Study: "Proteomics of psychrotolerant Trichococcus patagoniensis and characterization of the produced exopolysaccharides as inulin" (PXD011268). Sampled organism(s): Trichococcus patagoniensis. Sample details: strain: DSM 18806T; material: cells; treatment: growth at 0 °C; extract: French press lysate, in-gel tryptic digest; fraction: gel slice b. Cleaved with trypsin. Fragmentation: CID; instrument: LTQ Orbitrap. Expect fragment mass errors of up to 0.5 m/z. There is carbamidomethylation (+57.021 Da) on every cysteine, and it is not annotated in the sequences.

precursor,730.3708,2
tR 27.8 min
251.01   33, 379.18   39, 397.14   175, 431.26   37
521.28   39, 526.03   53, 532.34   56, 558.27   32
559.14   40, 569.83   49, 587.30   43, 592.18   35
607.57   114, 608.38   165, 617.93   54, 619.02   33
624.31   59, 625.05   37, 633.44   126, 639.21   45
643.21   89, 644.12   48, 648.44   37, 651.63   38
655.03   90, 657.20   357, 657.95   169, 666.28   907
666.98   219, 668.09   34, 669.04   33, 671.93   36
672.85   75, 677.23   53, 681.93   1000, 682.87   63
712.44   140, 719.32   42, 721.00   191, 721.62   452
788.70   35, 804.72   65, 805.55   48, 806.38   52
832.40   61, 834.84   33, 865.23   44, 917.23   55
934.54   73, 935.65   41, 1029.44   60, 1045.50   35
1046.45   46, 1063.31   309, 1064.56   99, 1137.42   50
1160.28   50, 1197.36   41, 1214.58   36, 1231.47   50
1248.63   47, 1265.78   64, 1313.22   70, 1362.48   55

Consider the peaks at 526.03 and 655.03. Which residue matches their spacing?
They sit 129.00 apart, and that matches glutamate (E) (residue mass 129.04).

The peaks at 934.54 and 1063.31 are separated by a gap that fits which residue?
Gap: 128.77 | Match: glutamate (E) | Residue mass: 129.04

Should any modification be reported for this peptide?
Modifications to report: none.

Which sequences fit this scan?
PPSDEEAFRGQVK [near certain]

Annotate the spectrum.
431.26 [y4] | 587.30 [y5 +R] | 934.54 [y8 +EAF] | 1063.31 [y9 +E] | 532.34 [y9²⁺] | 1265.78 [y11 +SD] | 633.44 [y11²⁺] | 681.93 [y12²⁺ +P] | 397.14 [b4] | 526.03 [b5 +E] | 655.03 [b6 +E] | 1029.44 [b9 +AFR] | 1214.58 [b11 +GQ] | 657.20 [b12²⁺ +V] | 1045.50 [y9-H2O] | 1046.45 [y9-NH3] | 1248.63 [y11-NH3] | 379.18 [b4-H2O] | 1197.36 [b11-NH3] | 721.62 [parent-H2O²⁺] | 935.65 [y8 M+1]

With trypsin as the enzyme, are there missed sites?
1, on the C-terminal side of R9.

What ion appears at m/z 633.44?
The peak at m/z 633.44 is the ion y11²⁺, which here means the last 11 residues (SDEEAFRGQVK), charge 2+.